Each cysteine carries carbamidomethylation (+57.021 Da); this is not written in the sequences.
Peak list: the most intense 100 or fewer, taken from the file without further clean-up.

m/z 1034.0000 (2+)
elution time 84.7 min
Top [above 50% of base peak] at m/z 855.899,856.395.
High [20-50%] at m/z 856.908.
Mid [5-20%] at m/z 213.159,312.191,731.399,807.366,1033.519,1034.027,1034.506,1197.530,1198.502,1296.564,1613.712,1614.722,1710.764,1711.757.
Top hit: LVGSPPGYVGYDEGGQ(deam)LTEK (possible)
Annotated peaks: 1197.530: y11, 1296.564: y12, 1613.712: y15, 807.366: y15 2+, 1710.764: y16, 855.899: y16 2+, 213.159: b2, 856.395: y16 2+ iso1, 1614.722: y15 iso1, 1711.757: y16 iso1

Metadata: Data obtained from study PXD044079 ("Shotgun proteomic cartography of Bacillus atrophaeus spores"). Taxon: Bacillus atrophaeus ATCC 9372. Conditions of this sample: strain: ATCC 9372; material: spores; extract: SDS-PAGE single band, trypsin digest. The sample was digested using trypsin. Spectra were acquired on Q Exactive HF.